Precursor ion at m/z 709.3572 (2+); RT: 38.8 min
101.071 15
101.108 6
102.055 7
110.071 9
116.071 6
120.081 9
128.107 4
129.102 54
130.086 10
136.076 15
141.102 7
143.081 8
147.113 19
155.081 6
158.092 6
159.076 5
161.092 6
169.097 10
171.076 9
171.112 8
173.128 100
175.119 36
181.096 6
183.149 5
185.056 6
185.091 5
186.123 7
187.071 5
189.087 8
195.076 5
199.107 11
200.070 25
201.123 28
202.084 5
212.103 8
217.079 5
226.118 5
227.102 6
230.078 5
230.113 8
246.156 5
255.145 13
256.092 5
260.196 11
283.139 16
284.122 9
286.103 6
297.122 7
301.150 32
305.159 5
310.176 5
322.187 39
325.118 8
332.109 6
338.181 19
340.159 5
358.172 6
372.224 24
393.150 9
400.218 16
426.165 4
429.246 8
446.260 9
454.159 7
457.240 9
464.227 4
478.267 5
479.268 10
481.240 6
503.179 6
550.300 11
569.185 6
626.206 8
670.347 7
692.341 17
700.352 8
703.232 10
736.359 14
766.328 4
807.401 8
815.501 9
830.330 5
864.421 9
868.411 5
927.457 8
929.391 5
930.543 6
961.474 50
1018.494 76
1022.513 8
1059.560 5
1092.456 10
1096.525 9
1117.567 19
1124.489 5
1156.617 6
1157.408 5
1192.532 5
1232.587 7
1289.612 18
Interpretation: KGDVGPGAGEVEFR [very high]
Elemental formula: C61H96N18O21 | Monoisotopic mass: 1416.6997 Da | Share of listed intensity explained: 41% | Order not fixed by the main ion series: G9-E10, V11-E12
Ions assigned:
  175.119 y1
  322.187 y2
  550.300 y4
  736.359 y6
  807.401 y7
  864.421 y8
  961.474 y9
  481.240 y9^2+
  1018.494 y10
  1117.567 y11
  1232.587 y12
  1289.612 y13
  186.123 b2
  301.150 b3
  400.218 b4
  457.240 b5
  868.411 b10
  1096.525 b12
  158.092 y1-NH3
  305.159 y2-NH3
  169.097 b2-NH3
  283.139 b3-H2O
  284.122 b3-NH3
  101.108 a1
  372.224 a4
  429.246 a5
  700.352 parent-H2O^2+
  212.103 int. GPG
  226.118 int. PGA
  102.055 imm E
  120.081 imm F

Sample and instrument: The biological source of the sample is Drosophila melanogaster. The proteins were cleaved with trypsin. Measured on Q Exactive (HCD).